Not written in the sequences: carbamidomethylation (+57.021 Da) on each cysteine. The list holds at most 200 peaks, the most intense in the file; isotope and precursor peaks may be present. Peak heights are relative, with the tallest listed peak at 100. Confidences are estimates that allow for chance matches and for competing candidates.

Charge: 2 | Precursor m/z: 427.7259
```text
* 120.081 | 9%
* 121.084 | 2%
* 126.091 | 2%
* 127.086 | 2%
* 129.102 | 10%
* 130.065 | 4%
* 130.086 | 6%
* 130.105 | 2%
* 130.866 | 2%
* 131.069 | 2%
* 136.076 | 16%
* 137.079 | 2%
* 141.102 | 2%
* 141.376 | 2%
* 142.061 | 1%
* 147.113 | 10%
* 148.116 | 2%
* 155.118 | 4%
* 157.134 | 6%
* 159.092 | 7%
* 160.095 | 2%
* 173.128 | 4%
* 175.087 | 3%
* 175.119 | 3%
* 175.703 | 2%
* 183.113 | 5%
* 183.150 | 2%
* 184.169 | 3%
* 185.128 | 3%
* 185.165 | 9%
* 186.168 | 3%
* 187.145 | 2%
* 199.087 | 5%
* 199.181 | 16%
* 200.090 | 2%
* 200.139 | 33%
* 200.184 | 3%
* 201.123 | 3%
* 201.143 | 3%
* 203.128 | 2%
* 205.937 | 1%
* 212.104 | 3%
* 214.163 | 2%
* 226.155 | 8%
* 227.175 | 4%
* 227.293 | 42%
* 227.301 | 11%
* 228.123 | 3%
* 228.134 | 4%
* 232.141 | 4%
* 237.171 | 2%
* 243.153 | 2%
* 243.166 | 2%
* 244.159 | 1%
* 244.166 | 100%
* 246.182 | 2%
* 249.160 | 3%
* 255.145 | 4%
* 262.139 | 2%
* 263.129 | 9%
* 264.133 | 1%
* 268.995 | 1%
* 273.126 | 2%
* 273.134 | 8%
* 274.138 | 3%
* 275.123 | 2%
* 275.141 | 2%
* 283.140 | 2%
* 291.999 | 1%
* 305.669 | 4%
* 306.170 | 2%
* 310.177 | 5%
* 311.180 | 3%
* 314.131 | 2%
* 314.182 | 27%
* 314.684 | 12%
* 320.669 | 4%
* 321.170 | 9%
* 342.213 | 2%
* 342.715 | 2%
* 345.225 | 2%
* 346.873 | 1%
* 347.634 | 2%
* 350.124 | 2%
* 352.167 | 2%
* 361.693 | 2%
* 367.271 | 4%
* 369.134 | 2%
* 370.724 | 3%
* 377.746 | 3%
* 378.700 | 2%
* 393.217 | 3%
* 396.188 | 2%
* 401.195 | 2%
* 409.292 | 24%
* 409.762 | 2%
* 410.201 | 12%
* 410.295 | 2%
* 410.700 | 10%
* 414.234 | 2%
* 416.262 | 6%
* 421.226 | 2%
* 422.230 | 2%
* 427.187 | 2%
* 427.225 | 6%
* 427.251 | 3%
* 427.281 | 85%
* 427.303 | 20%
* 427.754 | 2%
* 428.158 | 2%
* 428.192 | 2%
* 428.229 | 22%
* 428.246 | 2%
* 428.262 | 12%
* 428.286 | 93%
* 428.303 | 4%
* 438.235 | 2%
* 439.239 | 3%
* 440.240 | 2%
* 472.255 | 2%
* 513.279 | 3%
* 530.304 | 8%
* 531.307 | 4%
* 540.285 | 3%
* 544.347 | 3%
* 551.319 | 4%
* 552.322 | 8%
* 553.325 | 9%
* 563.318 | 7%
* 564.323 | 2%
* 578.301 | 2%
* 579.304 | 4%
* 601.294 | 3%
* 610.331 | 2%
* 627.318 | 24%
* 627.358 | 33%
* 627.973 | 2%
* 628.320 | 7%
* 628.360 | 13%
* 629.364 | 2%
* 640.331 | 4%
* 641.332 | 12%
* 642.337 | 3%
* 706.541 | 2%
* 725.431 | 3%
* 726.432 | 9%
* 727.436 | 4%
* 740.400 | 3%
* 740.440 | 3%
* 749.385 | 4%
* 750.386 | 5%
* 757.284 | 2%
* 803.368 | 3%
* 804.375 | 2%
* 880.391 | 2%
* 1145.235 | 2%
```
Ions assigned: [(120.081, "imm(F)"), (121.084, "imm(F)+i"), (129.102, "y1-18"), (130.086, "y1-17"), (130.105, "y1-18+i"), (147.113, "y1"), (148.116, "y1+i"), (200.139, "a2"), (201.143, "a2+i"), (228.134, "b2"), (246.182, "y2"), (393.217, "y3"), (540.285, "y4"), (563.318, "y5-64"), (564.323, "y5-64+i"), (627.318, "y5"), (628.320, "y5+i"), (740.400, "y6")]
Proposed peptide: NISFM[+15.9949]VK, fairly high
Calculated monoisotopic mass: 853.4368 Da | Cleavages seen: 6 of 6 | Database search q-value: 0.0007 | Protein match: Disintegrin and metalloproteinase domain-containing protein 10 (ADAM10, O14672) | Protein positions: 267-273 | Protein's organism: Homo sapiens | Measured neutral mass: 853.437 Da

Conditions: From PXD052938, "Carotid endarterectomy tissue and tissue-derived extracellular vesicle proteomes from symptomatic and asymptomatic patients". The sample under study is from Homo sapiens. The proteins underwent trypsin digestion. Acquisition: HCD on Orbitrap Exploris 480.